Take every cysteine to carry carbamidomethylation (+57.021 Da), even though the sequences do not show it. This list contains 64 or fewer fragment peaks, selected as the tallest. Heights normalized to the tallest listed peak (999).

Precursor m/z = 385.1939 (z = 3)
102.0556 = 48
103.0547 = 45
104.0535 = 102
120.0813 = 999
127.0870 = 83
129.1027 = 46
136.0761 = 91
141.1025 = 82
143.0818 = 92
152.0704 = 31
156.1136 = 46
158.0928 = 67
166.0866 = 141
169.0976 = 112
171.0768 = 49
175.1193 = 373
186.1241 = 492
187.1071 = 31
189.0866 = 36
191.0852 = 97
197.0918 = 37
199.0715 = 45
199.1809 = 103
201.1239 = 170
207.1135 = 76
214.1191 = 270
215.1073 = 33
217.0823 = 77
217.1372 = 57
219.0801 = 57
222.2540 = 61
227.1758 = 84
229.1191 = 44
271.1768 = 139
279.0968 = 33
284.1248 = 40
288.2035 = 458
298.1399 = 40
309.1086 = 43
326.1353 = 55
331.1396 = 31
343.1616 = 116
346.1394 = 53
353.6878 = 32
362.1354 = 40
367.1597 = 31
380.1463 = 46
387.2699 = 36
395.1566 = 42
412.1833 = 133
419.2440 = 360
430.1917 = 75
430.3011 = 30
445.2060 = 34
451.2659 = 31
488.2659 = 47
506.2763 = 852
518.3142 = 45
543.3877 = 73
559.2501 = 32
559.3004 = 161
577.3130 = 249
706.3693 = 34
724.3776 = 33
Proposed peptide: NVESFASMLR
Confidence: 0.99
Mods: none; Formula: C49H80N14O16S; Theoretical neutral mass: 1152.5597 Da; Matched intensity: 75%; Source protein: Small ribosomal subunit protein bS1m (MRPS28, Q9Y2Q9); Location: 76-85; Order not fixed by the main ion series: N1-V2
Peak annotations: [(175.12, "y1"), (288.20, "y2"), (419.24, "y3"), (506.28, "y4"), (577.31, "y5"), (724.38, "y6"), (214.12, "b2"), (343.16, "b3"), (430.19, "b4"), (158.09, "y1-NH3"), (271.18, "y2-NH3"), (488.27, "y4-H2O"), (559.30, "y5-H2O"), (706.37, "y6-H2O"), (353.69, "y6-H2O^2+"), (197.09, "b2-NH3"), (326.14, "b3-NH3"), (412.18, "b4-H2O"), (559.25, "b5-H2O"), (186.12, "a2"), (189.09, "int(ES-CO)"), (191.09, "int(SM-CO)"), (199.07, "int(ES-H2O)"), (201.12, "int(VE-CO)"), (217.08, "int(ES)"), (219.08, "int(SM)"), (229.12, "int(VE)"), (102.06, "imm. E"), (104.05, "imm. M"), (120.08, "imm. F")]

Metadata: Taxonomy: Homo sapiens. Sample conditions: material: bladder tissue; method: LC-MS/MS, Q Exactive HF. Digestion: trypsin. MS/MS fragmentation: HCD.